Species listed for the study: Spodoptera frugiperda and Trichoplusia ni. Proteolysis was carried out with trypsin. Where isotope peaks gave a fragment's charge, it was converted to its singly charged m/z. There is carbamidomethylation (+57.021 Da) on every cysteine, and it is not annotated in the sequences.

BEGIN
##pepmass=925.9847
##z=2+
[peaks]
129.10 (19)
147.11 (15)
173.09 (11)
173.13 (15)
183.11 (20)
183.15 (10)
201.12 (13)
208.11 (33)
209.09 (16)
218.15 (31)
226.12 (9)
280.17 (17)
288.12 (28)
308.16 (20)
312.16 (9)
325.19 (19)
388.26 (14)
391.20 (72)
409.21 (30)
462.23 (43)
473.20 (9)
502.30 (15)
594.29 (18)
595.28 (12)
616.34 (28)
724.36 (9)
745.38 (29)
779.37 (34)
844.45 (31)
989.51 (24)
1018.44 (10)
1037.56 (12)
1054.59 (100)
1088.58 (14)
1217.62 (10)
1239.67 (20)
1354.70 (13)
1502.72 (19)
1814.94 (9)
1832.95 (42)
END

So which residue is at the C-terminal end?
K = lysine.

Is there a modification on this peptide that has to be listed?
Modifications to report: none.

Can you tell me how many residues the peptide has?
18 amino acid residues.

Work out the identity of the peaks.
147.11: y1 +K
218.15: y2 +A
388.26: y4 +GI
502.30: y5 +N
616.34: y6 +N
745.38: y7 +E
844.45: y8 +V
1054.59: y10 +PI
1239.67: y12 +GQ
1354.70: y13 +D
226.12: b2 +QP
325.19: b3 +V
129.10: y1-H2O
201.12: y2-NH3
1037.56: y10-NH3
208.11: b2-H2O
209.09: b2-NH3
308.16: b3-NH3
409.21: b4-NH3
594.29: b6-H2O
779.37: b8-H2O
989.51: b10-H2O
1088.58: b11-H2O
1217.62: b12-H2O
1502.72: b15-H2O
173.09: int(TA)
288.12: int(TAD)

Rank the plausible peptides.
QPVTADGQPIVENNGIAK
How sure: near certain, 99%

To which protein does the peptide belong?
protein-tyrosine-phosphatase (LOC118280661, A0A9R0DZH3, Spodoptera frugiperda), residues 1020 to 1037; the same sequence is also encoded elsewhere (other genes: 1).